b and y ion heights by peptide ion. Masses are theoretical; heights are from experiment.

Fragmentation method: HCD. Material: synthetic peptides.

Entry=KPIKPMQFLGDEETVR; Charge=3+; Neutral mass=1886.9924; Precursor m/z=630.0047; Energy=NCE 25
No.	ProductMz	norm. int.	label
1	175.119	90	y1
2	226.155	50	b2
3	339.239	170	b3
4	375.235	50	y3
5	412.247	80	b7^2
6	459.730	100	y8^2
7	467.334	40	b4
8	485.781	240	b8^2
9	504.278	60	y4
10	533.264	40	y9^2
11	542.323	640	b9^2
12	570.834	70	b10^2
13	628.347	100	b11^2
14	633.320	140	y5
15	692.868	50	b12^2
16	695.427	40	b6
17	711.340	90	y12^2
18	748.347	110	y6
19	775.388	80	y13^2
20	805.369	1000	y7
21	823.486	60	b7
22	831.930	100	y14^2
23	857.448	30	b15^2
24	880.456	760	y15^2
25	918.453	280	y8
26	970.554	40	b8
27	1065.521	120	y9
28	1421.673	40	y12

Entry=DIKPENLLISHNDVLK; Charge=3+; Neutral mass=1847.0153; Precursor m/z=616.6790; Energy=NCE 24
No.	ProductMz	norm. int.	label
1	147.113	135	y1
2	229.118	54	b2
3	260.197	54	y2
4	359.265	81	y3
5	405.721	54	b7^2
6	406.717	81	y7^2
7	462.263	54	b8^2
8	463.259	108	y8^2
9	519.801	27	y9^2
10	588.335	54	y5
11	697.352	108	b6
12	725.394	108	y6
13	745.386	135	b13^2
14	746.412	1000	y13^2
15	794.920	81	b14^2
16	810.436	324	b7
17	812.426	351	y7
18	851.462	108	b15^2
19	923.520	108	b8
20	925.510	297	y8
21	1038.594	54	y9

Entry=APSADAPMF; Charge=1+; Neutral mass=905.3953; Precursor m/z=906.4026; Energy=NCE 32
No.	ProductMz	norm. int.	label
1	169.097	240	b2
2	256.129	390	b3
3	297.127	270	y2
4	327.166	90	b4
5	394.180	1000	y3
6	442.193	960	b5
7	465.217	210	y4
8	513.230	730	b6
9	610.283	90	b7
10	741.324	40	b8
11	835.365	50	y8

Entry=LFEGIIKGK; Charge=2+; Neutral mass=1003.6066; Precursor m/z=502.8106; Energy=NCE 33
No.	ProductMz	norm. int.	label
1	147.113	290	y1
2	204.134	150	y2
3	261.160	400	b2
4	332.229	310	y3
5	372.734	20	y7^2
6	390.202	40	b3
7	445.313	220	y4
8	446.269	180	y8^2
9	447.224	100	b4
10	558.397	60	y5
11	560.308	40	b5
12	615.419	600	y6
13	744.461	1000	y7
14	858.508	280	b8
15	891.530	360	y8

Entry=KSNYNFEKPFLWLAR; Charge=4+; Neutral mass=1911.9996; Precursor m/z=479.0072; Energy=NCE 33
No.	ProductMz	norm. int.	label
1	175.119	370	y1
2	180.124	50	y3^2
3	216.134	20	b2
4	246.156	510	y2
5	273.163	70	y4^2
6	330.177	90	b3
7	359.240	1000	y3
8	451.766	40	y7^2
9	474.263	40	y11^3
10	493.241	100	b4
11	515.813	50	y8^2
12	545.319	650	y4
13	554.775	50	b9^2
14	580.303	20	b14^3
15	607.283	60	b5
16	628.309	140	b10^2
17	653.869	40	y10^2
18	658.404	50	y5
19	684.851	50	b11^2
20	754.352	50	b6
21	805.472	20	y6
22	883.394	80	b7
23	902.525	140	y7
24	1011.489	40	b8
25	1108.542	10	b9

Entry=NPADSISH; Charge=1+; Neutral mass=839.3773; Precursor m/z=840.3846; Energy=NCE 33
No.	ProductMz	norm. int.	label
1	156.077	570	y1
2	212.103	220	b2
3	243.109	1000	y2
4	283.140	180	b3
5	356.193	160	y3
6	398.167	520	b4
7	443.225	410	y4
8	485.199	730	b5
9	558.252	380	y5
10	598.283	220	b6
11	629.289	190	y6
12	685.315	230	b7
13	726.342	450	y7

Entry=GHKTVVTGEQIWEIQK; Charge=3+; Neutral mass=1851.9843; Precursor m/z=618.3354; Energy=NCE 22
No.	ProductMz	norm. int.	label
1	147.113	205	y1
2	195.088	91	b2
3	275.171	136	y2
4	311.687	91	b6^2
5	352.192	23	y5^2
6	362.211	91	b7^2
7	388.255	136	y3
8	408.734	91	y6^2
9	455.243	205	b9^2
10	472.764	114	y7^2
11	517.298	205	y4
12	519.272	773	b10^2
13	565.796	45	y9^2
14	575.814	1000	b11^2
15	616.320	114	y10^2
16	622.367	114	b6
17	668.854	227	b12^2
18	703.377	1000	y5
19	723.415	45	b7
20	733.375	182	b13^2
21	789.917	136	b14^2
22	816.461	455	y6
23	829.959	114	y14^2
24	853.947	273	b15^2
25	909.479	136	b9
26	944.520	227	y7
27	1037.537	91	b10
28	1073.563	45	y8
29	1130.584	23	y9

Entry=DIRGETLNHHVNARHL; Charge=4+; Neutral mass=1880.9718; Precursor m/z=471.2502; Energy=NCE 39
No.	ProductMz	norm. int.	label
1	132.102	510	y1
2	229.118	130	b2
3	248.653	40	y4^2
4	269.161	440	y2
5	286.145	40	b5^2
6	305.675	40	y5^2
7	328.514	60	y8^3
8	355.209	110	y6^2
9	385.219	170	b3
10	423.738	640	y7^2
11	425.262	150	y3
12	492.268	330	y8^2
13	496.299	260	y4
14	518.762	100	b9^2
15	549.289	290	y9^2
16	551.961	90	y14^3
17	571.283	710	b5
18	587.292	80	b10^2
19	610.342	1000	y5
20	656.355	60	y11^2
21	672.331	640	b6
22	709.410	840	y6
23	785.415	140	b7
24	846.469	640	y7
25	899.458	210	b8
26	983.528	50	y8
27	1036.517	150	b9